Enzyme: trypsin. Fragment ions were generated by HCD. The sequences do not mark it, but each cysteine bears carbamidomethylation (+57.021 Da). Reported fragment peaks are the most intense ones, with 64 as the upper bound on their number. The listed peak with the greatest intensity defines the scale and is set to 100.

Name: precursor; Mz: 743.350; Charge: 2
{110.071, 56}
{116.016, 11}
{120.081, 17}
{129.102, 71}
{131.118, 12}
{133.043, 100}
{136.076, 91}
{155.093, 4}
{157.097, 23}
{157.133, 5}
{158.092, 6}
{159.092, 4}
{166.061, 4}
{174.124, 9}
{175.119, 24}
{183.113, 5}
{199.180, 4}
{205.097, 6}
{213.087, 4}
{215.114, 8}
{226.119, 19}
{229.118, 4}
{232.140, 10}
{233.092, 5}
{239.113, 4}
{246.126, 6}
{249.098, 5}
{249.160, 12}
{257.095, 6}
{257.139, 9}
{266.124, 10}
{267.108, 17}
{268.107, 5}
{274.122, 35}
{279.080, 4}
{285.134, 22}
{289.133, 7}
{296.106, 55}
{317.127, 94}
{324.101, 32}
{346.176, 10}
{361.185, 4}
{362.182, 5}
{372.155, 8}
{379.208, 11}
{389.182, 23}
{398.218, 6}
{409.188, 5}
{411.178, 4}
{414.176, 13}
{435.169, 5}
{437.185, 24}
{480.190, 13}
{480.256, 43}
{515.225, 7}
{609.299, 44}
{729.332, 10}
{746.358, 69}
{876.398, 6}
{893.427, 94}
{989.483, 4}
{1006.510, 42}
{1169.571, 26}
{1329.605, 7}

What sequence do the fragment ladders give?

The precursor ion at m/z 743.350 carries charge 2+, so its neutral mass is 1484.685 Da.

y ladder from the C-terminus, baseline water + proton = 19.018:
y1 175.119: +156.101 = R
y2 232.140: +57.021 = G
y3 379.208: +147.068 = F
y4 480.256: +101.048 = T
y5 609.299: +129.043 = E
y6 746.358: +137.059 = H
y7 893.427: +147.069 = F
y8 1006.510: +113.083 = L/I
y9 1169.571: +163.061 = Y
y10 1329.605: +160.034 = C(+57.02)
Step from the final y ion to the whole peptide (MH+): 156.09 = a gap, perhaps R, or G + V

The b ions, taken from the N-terminus, build up from a proton (1.007):
b 157.097: +156.090 = a gap, perhaps R, or G + V
b 317.127: +160.030 = C(+57.02)
b 480.190: +163.063 = Y

Together the steps give [gap 156.090]CYLFHETFGR, with each open stretch written as its mass. Leu and Ile weigh the same, so both are written L.

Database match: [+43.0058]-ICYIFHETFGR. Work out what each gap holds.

- [+43.0058]-I: calculated 156.090, observed 156.090
The whole peptide comes to 1484.687 Da, against 1484.685 measured.

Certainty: 0.99
Fragment annotation:
110.071 imm H
120.081 imm F
129.102 a1
133.043 imm C(cam)
136.076 imm Y
157.097 b1
158.092 y1-NH3
175.119 y1
205.097 internal FG
215.114 y2-NH3
232.140 y2
239.113 internal HE-CO
249.098 internal HE-H2O
257.139 internal FH-CO
267.108 internal HE
285.134 internal FH
289.133 a2
296.106 internal CY-CO
317.127 b2
324.101 internal CY
362.182 y3-NH3
379.208 y3
398.218 internal IFH
414.176 internal FHE
437.185 internal CYI
480.190 b3
480.256 y4
515.225 internal FHET
609.299 y5
729.332 y6-NH3
746.358 y6
876.398 y7-NH3
893.427 y7
989.483 y8-NH3
1006.510 y8
1169.571 y9
1329.605 y10